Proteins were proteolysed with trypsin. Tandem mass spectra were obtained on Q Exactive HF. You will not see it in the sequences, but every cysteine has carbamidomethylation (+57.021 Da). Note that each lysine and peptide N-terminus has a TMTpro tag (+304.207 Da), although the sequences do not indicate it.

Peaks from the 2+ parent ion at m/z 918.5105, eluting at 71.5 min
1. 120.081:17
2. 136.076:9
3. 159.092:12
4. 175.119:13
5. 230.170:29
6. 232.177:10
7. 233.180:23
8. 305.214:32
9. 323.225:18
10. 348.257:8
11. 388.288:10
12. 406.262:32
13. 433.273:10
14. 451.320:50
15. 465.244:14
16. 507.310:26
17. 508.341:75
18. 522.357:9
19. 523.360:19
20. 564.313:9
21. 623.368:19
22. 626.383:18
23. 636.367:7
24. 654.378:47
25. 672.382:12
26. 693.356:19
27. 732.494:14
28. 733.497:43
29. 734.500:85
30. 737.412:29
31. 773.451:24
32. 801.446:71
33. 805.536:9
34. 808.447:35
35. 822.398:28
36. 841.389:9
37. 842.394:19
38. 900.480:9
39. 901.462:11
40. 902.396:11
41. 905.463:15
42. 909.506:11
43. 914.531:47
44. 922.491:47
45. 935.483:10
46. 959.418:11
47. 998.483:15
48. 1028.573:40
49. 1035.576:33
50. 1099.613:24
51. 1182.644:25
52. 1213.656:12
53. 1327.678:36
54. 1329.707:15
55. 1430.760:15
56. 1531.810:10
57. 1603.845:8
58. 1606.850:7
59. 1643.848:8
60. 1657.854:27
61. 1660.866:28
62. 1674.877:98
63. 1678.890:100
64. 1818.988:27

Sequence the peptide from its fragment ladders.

Precursor: m/z 918.5105; charge: 2+; neutral mass: 1835.006 Da.

y series (read from the C-terminus; start 19.018, water plus a proton):
y1 451.320: +432.302 = K(+304.21)
y2 508.341: +57.021 = G
y3 623.368: +115.027 = D
y4 737.412: +114.044 = N
y5 808.447: +71.035 = A
y6 922.491: +114.044 = N
y7 1035.576: +113.085 = L/I
y8 1182.644: +147.068 = F
y9 1329.707: +147.063 = F
y10 1430.760: +101.053 = T
Last y -> MH+ (whole peptide): 405.25 = T with the terminal +304.21

b series from the N-terminal end, starting value H+ (1.007):
b1 406.262: +405.255 = T with the terminal +304.21
b2 507.310: +101.048 = T
b3 654.378: +147.068 = F
b4 801.446: +147.068 = F
b5 914.531: +113.085 = L/I
b6 1028.573: +114.042 = N
b7 1099.613: +71.040 = A
b8 1213.656: +114.043 = N
Delta (MH+ - H2O - last b): 604.35 = an unread stretch

The peptide in the match is TTFFLNANDGK, at 1835.007 Da by calculation. The masses do not tell L from I, so that choice is not read from the ladders.

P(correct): 99%
Fragment matches: 451.320 (y1); 508.341 (y2); 623.368 (y3); 737.412 (y4); 808.447 (y5); 922.491 (y6); 1035.576 (y7); 1182.644 (y8); 1329.707 (y9); 1430.760 (y10); 406.262 (b1); 507.310 (b2); 654.378 (b3); 801.446 (b4); 914.531 (b5); 1028.573 (b6); 1099.613 (b7); 1213.656 (b8); 905.463 (y6-NH3); 636.367 (b3-H2O); 626.383 (a3); 773.451 (a4); 909.506 (prec-H2O 2+); 120.081 (Imm-F); 305.214 (tag ion)